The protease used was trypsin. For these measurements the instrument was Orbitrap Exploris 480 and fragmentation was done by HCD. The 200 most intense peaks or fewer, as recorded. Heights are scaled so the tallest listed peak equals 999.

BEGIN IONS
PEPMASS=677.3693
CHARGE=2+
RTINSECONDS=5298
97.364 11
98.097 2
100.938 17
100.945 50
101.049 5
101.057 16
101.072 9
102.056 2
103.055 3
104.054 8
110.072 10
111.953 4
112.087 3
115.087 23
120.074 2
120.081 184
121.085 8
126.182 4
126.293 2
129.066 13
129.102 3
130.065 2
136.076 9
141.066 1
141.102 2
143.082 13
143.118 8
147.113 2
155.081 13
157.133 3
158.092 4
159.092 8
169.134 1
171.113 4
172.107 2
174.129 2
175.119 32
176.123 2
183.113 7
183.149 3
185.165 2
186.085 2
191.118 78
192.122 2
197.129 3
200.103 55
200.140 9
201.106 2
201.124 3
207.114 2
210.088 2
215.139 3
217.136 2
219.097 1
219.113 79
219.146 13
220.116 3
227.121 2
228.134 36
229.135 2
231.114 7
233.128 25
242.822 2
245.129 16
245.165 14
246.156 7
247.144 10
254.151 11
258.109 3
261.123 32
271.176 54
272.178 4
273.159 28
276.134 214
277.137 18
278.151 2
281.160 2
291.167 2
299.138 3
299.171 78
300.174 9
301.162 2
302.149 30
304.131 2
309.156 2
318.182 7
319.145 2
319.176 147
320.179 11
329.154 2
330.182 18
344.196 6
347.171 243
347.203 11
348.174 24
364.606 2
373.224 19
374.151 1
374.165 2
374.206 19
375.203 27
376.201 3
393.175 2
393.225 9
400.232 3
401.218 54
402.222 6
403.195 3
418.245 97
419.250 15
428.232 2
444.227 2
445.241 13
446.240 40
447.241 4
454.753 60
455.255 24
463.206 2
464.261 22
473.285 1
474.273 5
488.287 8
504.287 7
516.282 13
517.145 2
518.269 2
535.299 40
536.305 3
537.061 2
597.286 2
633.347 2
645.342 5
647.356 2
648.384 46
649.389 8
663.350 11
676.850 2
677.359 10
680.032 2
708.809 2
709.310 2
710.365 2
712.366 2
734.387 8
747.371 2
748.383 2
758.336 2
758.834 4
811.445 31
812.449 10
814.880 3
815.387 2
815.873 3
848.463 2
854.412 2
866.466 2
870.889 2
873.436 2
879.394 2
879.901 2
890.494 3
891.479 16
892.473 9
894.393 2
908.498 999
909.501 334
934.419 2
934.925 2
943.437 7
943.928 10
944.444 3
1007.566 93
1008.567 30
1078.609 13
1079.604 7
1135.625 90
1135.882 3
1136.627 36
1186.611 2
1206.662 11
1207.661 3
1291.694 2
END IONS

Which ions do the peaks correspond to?
175.119 y1 | 246.156 y2 | 393.225 y3 | 464.261 y4 | 535.299 y5 | 648.384 y6 | 811.445 y7 | 908.498 y8 | 454.753 y8++ | 1007.566 y9 | 504.287 y9++ | 1078.609 y10 | 1135.625 y11 | 1206.662 y12 | 219.113 b2 | 276.134 b3 | 347.171 b4 | 446.240 b5 | 158.092 y1-NH3 | 376.201 y3-NH3 | 518.269 y5-NH3 | 891.479 y8-NH3 | 428.232 b5-H2O | 191.118 a2 | 319.176 a4 | 418.245 a5 | 101.072 int(AG-CO) | 115.087 int(AA-CO) | 129.066 int(AG) | 143.082 int(AA) | 143.118 int(AV-CO) | 169.134 int(VP-CO) | 171.113 int(AV) | 197.129 int(VP) | 200.103 int(AGA) | 228.134 int(GAV) | 233.128 int(PY-CO) | 261.123 int(PY) | 299.171 int(AGAV) | 374.206 int(PYL) | 445.241 int(PYLA) | 516.282 int(PYLAA) | 663.350 int(PYLAAF) | 112.087 imm R-NH3 | 120.081 imm F | 136.076 imm Y | 121.085 imm F M+1 | 176.123 y1 M+1 | 192.122 a2 M+1 | 201.106 int(AGA) M+1 | 220.116 b2 M+1 | 229.135 int(GAV) M+1 | 277.137 b3 M+1 | 300.174 int(AGAV) M+1 | 320.179 a4 M+1 | 348.174 b4 M+1 | 419.250 a5 M+1 | 447.241 b5 M+1 | 455.255 y8++ M+1 | 536.305 y5 M+1 | 649.389 y6 M+1 | 812.449 y7 M+1 | 909.501 y8 M+1 | 1008.567 y9 M+1 | 1079.604 y10 M+1 | 1136.627 y11 M+1 | 1207.661 y12 M+1

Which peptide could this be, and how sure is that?
1) FAGAVPYLAAFAR [99%]

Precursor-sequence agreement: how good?
By calculation the m/z is 677.3693, which means an error of 0.0 ppm.

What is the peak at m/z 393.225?
Ion: y3. m/z: 393.225. Corresponds to the last 3 residues (FAR), charge 1+.

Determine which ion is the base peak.
The ion observed at m/z 908.498 is y8. It represents the last 8 residues (PYLAAFAR), charge 1+.

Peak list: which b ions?
b2, b3, b4 and b5.